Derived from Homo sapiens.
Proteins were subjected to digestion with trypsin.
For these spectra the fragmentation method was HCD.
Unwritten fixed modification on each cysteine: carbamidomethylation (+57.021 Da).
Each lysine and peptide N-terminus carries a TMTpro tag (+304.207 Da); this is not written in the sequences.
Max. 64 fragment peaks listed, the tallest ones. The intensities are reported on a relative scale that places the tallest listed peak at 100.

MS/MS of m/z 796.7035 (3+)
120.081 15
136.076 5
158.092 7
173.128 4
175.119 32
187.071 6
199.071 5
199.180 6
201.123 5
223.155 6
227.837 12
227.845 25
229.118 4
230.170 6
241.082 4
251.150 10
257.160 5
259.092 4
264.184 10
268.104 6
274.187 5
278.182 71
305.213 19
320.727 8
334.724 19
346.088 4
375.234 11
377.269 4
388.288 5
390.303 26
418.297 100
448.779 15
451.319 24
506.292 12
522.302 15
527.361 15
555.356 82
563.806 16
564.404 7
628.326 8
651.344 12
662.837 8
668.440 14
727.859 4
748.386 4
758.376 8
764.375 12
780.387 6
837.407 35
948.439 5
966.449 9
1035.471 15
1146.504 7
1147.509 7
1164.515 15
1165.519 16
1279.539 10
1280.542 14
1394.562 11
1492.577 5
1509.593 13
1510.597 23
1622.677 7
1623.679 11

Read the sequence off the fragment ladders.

The precursor ion (m/z 796.7035, charge 3+) has a neutral mass of 2387.089 Da.

Series: y; read from: C-terminus; start: water plus a proton (19.018):
y1 175.119: +156.101 = R
y2 274.187: +99.068 = V
y3 375.234: +101.047 = T
y4 522.302: +147.068 = F
y5 651.344: +129.042 = E
y6 780.387: +129.043 = E
y7 837.407: +57.020 = G
y8 966.449: +129.042 = E
Step from the final y ion to the whole peptide (MH+): 1421.65 = a gap, not read here

Stepping through the b ions from the N-terminus, beginning from a proton (1.007):
b1 418.297: +417.290 = L/I with the terminal +304.21
b2 555.356: +137.059 = H
b3 668.440: +113.084 = L/I

Joining the ladders at b 668.440 and y 966.449: 754.21 = a gap, not read here

Together the steps give LHL{754.21}EGEEFTVR, with each open stretch written as its mass. Leu and Ile weigh the same, so both are written L.

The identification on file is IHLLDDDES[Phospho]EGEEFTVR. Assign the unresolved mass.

754.21: LDDDES[Phospho], 754.206 by calculation
Whole peptide: calculated 2387.085 Da, measured 2387.089.

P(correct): 0.99
Annotation:
m/z 418.297: b1
m/z 555.356: b2
m/z 278.182: b2 2+
m/z 837.407: y7
m/z 175.119: y1
m/z 390.303: a1
m/z 1510.597: y13-H3PO4 isotope
m/z 334.724: b3 2+
m/z 305.213: intact tag
m/z 1165.519: y10-H3PO4 isotope
m/z 563.806: b7 2+
m/z 1164.515: y10-H3PO4
m/z 522.302: y4
m/z 527.361: a2
m/z 448.779: b5 2+
m/z 120.081: immonium F
m/z 1035.471: y9-H3PO4
m/z 668.440: b3
m/z 1280.542: y11-H3PO4 isotope
m/z 1509.593: y13-H3PO4
m/z 506.292: b6 2+
m/z 651.344: y5
m/z 1394.562: y12-H3PO4
m/z 375.234: y3
m/z 1623.679: y14-H3PO4 isotope
m/z 1279.539: y11-H3PO4
m/z 251.150: HL internal
m/z 966.449: y8
m/z 662.837: b9-H3PO4 2+
m/z 628.326: b8 2+
m/z 1622.677: y14-H3PO4
m/z 158.092: y1-NH3
m/z 223.155: HL-CO internal
m/z 780.387: y6
m/z 187.071: EG internal
m/z 274.187: y2
m/z 201.123: TV internal
m/z 257.160: y2-NH3
m/z 948.439: y8-H2O
m/z 346.088: DDD internal
m/z 241.082: EE-H2O internal
m/z 229.118: LD internal
m/z 259.092: EE internal
m/z 173.128: TV-CO internal